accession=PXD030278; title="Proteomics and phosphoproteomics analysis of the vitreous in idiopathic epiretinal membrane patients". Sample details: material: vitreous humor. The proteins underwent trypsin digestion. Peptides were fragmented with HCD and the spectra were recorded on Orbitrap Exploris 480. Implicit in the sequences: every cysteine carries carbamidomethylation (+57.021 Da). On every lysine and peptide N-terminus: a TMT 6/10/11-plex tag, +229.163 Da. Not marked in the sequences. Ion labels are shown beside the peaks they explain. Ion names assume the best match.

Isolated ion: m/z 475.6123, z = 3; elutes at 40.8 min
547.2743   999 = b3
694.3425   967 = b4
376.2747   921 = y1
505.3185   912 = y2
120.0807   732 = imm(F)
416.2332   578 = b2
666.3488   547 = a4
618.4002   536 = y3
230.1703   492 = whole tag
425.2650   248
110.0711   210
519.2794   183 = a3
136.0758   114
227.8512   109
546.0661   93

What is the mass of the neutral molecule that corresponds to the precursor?
1423.815 Da; that is (m/z − 1.00728) times 3.

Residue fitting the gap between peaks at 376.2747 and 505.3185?
With a residue mass of 129.0426, glutamate (E) matches the gap of 129.0438.

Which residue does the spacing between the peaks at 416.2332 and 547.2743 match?
Taking the difference yields 131.0411, in agreement with methionine (M), residue mass 131.0405.

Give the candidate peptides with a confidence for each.
GEMFILEK
Posterior probability: 0.99
Other contenders: none in contention